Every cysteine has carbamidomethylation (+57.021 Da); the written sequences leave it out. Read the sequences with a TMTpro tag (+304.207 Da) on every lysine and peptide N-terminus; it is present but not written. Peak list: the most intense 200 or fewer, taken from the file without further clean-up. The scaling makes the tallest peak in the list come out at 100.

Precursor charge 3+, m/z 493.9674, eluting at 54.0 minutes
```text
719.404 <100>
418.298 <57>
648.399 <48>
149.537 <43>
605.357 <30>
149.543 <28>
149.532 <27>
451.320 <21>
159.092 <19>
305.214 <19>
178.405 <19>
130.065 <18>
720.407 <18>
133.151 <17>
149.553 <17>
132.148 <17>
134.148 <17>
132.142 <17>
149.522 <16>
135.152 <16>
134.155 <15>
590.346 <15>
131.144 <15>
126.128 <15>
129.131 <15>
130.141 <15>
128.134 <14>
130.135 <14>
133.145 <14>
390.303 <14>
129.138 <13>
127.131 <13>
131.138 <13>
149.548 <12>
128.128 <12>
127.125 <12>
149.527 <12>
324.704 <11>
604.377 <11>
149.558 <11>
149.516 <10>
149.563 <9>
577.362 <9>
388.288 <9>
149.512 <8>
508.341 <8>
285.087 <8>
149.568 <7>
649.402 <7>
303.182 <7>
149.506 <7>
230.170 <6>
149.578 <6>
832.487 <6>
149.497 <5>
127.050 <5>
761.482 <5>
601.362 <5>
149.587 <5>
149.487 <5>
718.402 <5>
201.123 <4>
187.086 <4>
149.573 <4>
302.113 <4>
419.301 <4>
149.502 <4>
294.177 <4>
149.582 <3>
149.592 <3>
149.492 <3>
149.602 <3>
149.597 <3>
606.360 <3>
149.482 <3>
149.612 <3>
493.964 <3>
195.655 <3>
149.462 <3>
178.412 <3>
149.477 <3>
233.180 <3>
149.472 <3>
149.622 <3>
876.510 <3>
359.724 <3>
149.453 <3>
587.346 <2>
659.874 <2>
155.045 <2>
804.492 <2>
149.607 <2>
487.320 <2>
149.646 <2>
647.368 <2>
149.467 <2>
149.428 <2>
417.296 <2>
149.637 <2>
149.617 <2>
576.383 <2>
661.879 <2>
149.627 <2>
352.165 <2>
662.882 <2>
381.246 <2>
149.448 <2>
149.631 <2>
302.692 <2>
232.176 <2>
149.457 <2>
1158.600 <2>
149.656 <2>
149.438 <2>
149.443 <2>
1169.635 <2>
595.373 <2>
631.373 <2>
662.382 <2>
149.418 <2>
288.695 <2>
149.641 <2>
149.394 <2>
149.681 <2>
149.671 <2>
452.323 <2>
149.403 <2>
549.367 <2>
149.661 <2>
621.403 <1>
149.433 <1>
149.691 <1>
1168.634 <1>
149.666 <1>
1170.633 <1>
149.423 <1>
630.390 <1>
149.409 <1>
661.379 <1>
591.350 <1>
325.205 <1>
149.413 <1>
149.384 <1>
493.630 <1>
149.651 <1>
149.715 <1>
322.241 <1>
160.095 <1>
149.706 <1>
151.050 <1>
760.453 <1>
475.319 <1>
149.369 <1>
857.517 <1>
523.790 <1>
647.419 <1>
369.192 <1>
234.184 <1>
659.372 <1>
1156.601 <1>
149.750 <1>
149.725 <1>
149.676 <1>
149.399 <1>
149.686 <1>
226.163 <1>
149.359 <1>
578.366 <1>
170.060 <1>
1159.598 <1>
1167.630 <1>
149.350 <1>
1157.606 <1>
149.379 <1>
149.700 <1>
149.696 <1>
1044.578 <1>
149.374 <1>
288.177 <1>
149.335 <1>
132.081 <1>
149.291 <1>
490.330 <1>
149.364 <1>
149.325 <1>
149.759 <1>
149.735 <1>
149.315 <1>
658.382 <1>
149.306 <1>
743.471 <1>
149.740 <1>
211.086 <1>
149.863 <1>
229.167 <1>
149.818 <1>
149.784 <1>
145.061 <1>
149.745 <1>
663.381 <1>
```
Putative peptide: IWDLAS[-18.0106]GK, medium
Precursor neutral mass: 1478.880 Da
Matched peaks: reporter at 126.128, reporter at 127.125, reporter at 127.131, reporter at 128.128, reporter at 128.134, reporter at 129.131, reporter at 129.138, reporter at 130.135, reporter at 130.141, reporter at 131.138, reporter at 131.144, reporter at 132.142, reporter at 132.148, reporter at 133.145, reporter at 133.151, reporter at 134.148, reporter at 134.155, reporter at 135.152, immonium W at 159.092, immonium W M+1 at 160.095, y1++ at 226.163, whole tag at 305.214, y4++ at 324.704, y4++ M+1 at 325.205, y5++ at 381.246, a1+ at 390.303, b1+ at 418.298, b1+ M+1 at 419.301, y1+ at 451.320, y1+ M+1 at 452.323, y2-H2O+ at 490.330, precursor+++ at 493.964, y2+ at 508.341, a2+ at 576.383, y3+ at 577.362, y3+ M+1 at 578.366, b2+ at 604.377, y4-H2O+ at 630.390, y4-NH3+ at 631.373, y4+ at 648.399, y4+ M+1 at 649.402, b3+ at 719.404, b3+ M+1 at 720.407, y5-H2O+ at 743.471, y5+ at 761.482, a4+ at 804.492, b4+ at 832.487, y6+ at 876.510, y7-H2O+ at 1044.578

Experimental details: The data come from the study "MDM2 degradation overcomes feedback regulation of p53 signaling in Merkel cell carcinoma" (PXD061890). The specimen is from Homo sapiens. Proteins were subjected to digestion with trypsin. These are HCD spectra acquired on Orbitrap Fusion Lumos.